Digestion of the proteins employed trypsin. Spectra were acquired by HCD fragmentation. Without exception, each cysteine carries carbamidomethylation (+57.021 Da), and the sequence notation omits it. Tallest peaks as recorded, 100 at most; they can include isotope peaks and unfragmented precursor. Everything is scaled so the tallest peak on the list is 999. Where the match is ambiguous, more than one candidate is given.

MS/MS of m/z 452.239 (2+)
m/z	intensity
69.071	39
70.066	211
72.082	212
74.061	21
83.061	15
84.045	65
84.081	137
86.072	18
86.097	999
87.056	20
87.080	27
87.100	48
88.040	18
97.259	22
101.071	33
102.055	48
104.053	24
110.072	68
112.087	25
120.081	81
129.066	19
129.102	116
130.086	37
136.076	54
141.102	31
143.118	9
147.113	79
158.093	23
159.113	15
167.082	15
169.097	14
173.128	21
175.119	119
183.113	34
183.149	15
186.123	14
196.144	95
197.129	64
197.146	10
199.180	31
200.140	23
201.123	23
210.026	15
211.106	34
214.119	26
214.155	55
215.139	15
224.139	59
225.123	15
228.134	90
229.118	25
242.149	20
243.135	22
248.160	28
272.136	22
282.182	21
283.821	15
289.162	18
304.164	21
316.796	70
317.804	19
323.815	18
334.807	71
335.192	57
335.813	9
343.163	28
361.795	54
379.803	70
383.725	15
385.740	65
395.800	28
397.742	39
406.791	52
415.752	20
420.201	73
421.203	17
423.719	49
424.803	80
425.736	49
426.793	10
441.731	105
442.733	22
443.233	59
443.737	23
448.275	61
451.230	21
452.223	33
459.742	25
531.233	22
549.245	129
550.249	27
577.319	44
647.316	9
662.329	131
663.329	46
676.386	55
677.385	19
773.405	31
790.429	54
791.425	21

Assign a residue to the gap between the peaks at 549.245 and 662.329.
Observed difference: 113.084. Matching residue: leucine or isoleucine (L/I). Residue mass: 113.084.

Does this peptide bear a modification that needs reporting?
The answer is no.

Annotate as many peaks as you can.
175.119: y1 +R, 289.162: y2 +N, 420.201: y3 +M, 549.245: y4 +E, 662.329: y5 +I, 242.149: b2 +QL, 158.093: y1-NH3, 272.136: y2-NH3, 531.233: y4-H2O, 224.139: b2-H2O, 225.123: b2-NH3, 101.071: a1, 214.155: a2, 443.233: precursor-H2O²⁺, 84.045: Imm-E-H2O, 86.097: Imm-L/I, 87.056: Imm-N, 102.055: Imm-E, 104.053: Imm-M, 112.087: Imm-R-NH3, 87.100: Imm-L/I isotope, 421.203: y3 isotope, 443.737: precursor-H2O²⁺ isotope, 550.249: y4 isotope, 663.329: y5 isotope

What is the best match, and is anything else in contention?
QLIEMNR
Match confidence: 99%

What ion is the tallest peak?
The signal at m/z 86.097 corresponds to Imm-L/I, namely the immonium ion of leucine or isoleucine.

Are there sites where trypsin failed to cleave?
None were missed.

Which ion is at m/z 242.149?
m/z 242.149, ion b2, the first 2 residues (QL), charge 1+.

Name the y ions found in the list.
y1, y2, y3, y4 and y5.